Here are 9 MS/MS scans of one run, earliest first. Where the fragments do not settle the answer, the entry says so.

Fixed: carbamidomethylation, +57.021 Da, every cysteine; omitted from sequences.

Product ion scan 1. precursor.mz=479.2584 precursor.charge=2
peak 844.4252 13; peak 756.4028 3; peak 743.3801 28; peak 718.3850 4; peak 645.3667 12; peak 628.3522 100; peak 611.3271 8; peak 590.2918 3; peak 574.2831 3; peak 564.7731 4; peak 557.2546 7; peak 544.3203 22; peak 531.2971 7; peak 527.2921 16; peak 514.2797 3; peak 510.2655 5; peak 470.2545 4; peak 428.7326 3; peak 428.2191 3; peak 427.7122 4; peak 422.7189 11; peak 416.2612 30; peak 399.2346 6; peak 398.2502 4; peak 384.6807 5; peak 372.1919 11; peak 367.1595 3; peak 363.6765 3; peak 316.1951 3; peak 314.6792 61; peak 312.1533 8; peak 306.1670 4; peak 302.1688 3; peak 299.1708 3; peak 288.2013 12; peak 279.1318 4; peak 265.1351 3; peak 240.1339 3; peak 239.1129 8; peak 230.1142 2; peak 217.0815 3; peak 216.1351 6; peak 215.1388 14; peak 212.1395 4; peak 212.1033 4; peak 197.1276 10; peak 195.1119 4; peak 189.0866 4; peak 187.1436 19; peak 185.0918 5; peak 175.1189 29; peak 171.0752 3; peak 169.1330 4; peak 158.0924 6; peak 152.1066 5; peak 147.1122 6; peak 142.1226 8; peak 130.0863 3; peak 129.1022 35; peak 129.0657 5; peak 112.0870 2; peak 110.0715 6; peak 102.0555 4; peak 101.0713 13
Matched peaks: [(175.1189, "y1 +R"), (531.2971, "y4 +NNK"), (628.3522, "y5 +P"), (314.6792, "y5^2"), (743.3801, "y6 +D"), (372.1919, "y6^2"), (844.4252, "y7 +T"), (422.7189, "y7^2"), (215.1388, "b2 +LT"), (158.0924, "y1-NH3"), (611.3271, "y5-NH3"), (306.1670, "y5-NH3^2"), (363.6765, "y6-NH3^2"), (197.1276, "b2-H2O"), (312.1533, "b3-H2O"), (187.1436, "a2"), (302.1688, "a3"), (470.2545, "precursor-H2O^2"), (189.0866, "TD-CO internal"), (212.1033, "PN internal"), (217.0815, "TD internal"), (112.0870, "immonium R-NH3")]
Call: LTDPNNKR - 0.85
Monoisotopic mass: 956.5039 Da
Mass error: -1.8 ppm
Backbone bonds with an ion: 5 of 7

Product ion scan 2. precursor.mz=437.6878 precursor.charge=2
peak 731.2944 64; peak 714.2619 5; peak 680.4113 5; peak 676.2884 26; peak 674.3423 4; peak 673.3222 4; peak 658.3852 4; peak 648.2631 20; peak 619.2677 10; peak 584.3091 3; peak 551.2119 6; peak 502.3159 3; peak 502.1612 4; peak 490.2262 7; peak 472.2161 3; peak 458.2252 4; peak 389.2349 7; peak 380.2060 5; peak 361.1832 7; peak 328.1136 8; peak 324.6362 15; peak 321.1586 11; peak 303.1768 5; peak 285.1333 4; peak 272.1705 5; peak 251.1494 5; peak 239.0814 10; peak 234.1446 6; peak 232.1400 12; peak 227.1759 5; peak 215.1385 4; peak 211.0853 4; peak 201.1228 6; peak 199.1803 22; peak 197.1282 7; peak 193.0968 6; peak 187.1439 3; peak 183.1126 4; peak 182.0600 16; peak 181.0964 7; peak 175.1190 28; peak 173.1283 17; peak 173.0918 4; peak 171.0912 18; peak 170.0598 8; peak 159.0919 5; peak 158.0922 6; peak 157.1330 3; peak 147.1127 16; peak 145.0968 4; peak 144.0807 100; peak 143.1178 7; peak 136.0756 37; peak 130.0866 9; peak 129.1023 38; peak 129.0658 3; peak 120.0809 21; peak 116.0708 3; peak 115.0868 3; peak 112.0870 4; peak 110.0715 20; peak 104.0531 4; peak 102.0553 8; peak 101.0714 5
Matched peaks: no assignments
Call: unassigned

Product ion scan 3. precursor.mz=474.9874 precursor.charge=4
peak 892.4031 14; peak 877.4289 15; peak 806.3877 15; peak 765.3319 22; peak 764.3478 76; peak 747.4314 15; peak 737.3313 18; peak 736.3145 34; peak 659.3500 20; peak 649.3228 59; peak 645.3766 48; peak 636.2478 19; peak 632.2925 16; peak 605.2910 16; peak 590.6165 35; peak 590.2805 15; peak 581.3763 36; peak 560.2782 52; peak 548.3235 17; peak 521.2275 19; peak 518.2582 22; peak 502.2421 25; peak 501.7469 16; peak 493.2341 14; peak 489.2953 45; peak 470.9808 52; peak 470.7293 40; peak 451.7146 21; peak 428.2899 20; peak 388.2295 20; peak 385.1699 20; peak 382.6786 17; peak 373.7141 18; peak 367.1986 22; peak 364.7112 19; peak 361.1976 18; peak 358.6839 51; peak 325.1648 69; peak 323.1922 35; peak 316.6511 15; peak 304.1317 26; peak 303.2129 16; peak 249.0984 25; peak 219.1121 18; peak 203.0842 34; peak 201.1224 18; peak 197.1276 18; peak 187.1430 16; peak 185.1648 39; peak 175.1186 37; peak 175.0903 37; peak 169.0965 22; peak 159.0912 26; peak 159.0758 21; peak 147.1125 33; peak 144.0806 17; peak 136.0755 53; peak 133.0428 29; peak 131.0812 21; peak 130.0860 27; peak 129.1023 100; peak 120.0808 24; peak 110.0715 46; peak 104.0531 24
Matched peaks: no assignments
Call: unassigned

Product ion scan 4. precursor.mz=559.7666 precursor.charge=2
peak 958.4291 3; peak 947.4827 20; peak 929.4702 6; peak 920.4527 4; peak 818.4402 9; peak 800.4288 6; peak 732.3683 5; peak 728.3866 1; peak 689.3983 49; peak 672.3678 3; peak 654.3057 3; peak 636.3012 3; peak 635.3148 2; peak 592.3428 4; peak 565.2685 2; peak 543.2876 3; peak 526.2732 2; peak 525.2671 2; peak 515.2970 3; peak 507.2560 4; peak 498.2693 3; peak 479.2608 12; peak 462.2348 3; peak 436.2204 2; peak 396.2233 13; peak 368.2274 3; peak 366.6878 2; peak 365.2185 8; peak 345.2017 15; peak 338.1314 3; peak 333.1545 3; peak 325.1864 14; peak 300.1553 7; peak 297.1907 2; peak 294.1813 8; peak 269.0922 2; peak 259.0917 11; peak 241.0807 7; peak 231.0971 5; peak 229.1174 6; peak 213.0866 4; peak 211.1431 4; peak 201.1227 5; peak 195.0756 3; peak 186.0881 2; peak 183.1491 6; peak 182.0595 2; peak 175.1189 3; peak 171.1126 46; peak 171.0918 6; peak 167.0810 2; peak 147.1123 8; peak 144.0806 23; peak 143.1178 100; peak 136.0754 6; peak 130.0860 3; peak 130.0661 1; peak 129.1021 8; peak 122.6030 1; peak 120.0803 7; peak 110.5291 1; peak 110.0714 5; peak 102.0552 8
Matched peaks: no assignments
Call: unassigned
Seems to contain ions of: AVEEPLNAFK (2+), giving y1 147.1123, b2 171.1126, y2 294.1813, b3 300.1553, y3 365.2185, y4 479.2608, y5 592.3428, y6 689.3983, y7 818.4402, y8 947.4827

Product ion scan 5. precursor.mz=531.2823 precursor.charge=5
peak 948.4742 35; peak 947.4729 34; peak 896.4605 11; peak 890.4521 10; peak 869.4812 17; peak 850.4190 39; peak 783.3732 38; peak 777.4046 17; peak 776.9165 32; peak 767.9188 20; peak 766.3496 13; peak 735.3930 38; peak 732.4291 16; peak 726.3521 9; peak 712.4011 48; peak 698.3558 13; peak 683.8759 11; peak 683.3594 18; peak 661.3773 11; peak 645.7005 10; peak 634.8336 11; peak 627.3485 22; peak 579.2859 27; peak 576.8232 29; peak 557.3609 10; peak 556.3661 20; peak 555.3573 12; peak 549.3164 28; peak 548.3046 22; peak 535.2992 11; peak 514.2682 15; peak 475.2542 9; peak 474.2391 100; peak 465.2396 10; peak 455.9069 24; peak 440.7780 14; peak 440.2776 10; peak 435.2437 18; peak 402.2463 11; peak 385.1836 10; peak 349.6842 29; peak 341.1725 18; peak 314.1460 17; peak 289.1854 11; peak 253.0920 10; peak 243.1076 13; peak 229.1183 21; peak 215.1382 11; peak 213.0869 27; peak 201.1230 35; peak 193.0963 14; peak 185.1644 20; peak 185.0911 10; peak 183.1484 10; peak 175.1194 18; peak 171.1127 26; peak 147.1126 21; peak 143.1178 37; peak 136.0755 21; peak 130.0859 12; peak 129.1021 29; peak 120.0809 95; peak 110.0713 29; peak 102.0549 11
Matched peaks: no assignments
Call: no reliable match
Seems to contain ions of: IPDWFLNR (2+), giving y1 175.1194, y3 402.2463, y4 549.3164, y5 735.3930, y6 850.4190, y7 947.4729

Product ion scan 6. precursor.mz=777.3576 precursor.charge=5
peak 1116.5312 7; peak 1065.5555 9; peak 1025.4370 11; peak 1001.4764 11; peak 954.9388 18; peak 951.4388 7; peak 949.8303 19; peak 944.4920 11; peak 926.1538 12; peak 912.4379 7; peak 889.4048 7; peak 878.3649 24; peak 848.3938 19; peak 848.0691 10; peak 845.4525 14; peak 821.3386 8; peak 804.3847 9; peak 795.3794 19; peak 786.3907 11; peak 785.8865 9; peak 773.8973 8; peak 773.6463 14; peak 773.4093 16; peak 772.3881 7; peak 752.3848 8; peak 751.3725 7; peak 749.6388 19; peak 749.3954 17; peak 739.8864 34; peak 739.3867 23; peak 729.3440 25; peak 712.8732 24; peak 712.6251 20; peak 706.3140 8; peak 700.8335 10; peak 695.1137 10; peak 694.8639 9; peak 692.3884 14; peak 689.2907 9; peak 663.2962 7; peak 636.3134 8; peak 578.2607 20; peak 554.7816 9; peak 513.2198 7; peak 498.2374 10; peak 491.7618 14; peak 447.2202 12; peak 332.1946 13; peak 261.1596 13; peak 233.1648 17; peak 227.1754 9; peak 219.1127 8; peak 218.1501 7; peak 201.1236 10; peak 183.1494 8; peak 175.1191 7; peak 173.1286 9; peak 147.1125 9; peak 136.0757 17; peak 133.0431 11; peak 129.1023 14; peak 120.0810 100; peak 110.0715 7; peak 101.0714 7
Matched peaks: no assignments
Call: unassigned

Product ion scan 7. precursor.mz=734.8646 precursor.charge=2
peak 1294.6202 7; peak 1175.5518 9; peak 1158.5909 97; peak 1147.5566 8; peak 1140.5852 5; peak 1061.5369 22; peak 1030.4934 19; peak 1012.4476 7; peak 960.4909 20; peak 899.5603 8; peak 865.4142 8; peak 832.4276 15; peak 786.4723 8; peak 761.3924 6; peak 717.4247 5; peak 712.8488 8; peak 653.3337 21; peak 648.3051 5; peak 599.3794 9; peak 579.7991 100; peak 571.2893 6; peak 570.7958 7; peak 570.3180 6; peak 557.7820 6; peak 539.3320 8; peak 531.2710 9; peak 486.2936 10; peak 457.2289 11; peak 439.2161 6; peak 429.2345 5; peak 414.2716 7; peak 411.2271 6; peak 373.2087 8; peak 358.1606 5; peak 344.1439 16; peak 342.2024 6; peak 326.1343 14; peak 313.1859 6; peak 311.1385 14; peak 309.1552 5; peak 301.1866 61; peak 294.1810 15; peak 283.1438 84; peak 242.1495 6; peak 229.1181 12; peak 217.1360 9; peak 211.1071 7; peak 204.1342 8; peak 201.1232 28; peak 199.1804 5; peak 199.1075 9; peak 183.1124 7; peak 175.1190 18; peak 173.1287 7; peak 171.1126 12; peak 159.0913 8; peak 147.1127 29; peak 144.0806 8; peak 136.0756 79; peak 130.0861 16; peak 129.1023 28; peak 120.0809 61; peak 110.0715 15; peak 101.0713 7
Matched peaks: no assignments
Call: no reliable match
Seems to contain ions of: EVDILISTALIPGK (2+), giving y1 147.1127, y2 204.1342, b2 229.1181, y3 301.1866, b3 344.1439, y4 414.2716, b4 457.2289, y8 786.4723, y9 899.5603

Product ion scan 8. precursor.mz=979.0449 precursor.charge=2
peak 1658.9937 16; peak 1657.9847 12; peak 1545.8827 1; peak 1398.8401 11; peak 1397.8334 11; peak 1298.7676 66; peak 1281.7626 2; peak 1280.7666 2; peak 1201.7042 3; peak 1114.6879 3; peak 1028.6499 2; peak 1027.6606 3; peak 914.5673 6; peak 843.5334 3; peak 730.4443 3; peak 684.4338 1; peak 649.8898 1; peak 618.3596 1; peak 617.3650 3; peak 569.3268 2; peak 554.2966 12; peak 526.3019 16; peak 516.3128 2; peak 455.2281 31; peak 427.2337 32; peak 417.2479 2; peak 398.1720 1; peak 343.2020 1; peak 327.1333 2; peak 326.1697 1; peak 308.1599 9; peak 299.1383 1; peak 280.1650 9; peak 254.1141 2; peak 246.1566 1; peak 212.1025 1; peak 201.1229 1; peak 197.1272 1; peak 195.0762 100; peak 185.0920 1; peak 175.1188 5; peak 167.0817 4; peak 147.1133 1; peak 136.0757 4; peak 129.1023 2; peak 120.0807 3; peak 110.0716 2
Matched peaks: no assignments
Call: no reliable match

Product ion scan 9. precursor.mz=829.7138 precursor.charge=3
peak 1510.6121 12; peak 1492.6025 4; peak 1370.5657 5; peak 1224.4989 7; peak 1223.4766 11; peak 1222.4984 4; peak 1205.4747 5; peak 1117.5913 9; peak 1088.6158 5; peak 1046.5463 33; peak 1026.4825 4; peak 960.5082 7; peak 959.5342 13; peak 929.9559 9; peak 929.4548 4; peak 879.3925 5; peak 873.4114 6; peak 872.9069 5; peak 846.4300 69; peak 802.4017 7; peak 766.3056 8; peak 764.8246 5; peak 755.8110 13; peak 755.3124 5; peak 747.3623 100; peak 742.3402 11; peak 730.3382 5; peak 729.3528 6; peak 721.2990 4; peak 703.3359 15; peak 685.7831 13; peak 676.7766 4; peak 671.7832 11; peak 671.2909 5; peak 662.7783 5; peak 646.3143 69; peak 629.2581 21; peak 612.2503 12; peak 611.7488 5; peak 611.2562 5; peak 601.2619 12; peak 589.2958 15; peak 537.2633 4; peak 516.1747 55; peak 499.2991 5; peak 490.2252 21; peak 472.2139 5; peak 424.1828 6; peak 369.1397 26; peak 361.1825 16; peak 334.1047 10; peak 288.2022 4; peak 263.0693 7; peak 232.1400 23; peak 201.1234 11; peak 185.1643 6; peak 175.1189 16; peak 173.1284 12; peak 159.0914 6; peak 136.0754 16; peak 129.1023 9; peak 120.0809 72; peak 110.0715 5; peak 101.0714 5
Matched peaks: no assignments
Call: unassigned

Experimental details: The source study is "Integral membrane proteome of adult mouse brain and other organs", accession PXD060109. organism=Mus musculus. Label-free quantitative proteomics of integral membrane fractions from brain and other organs of adult wild-type mice, used to compare the abundance of calcium transport systems (PMCA, NCX, SERCA) across tissues. There is one run per tissue. The sample: genotype: wild type; material: intestine; extract: integral membrane fraction (carbonate-extracted); time: adult. Proteins were cut into peptides with trypsin.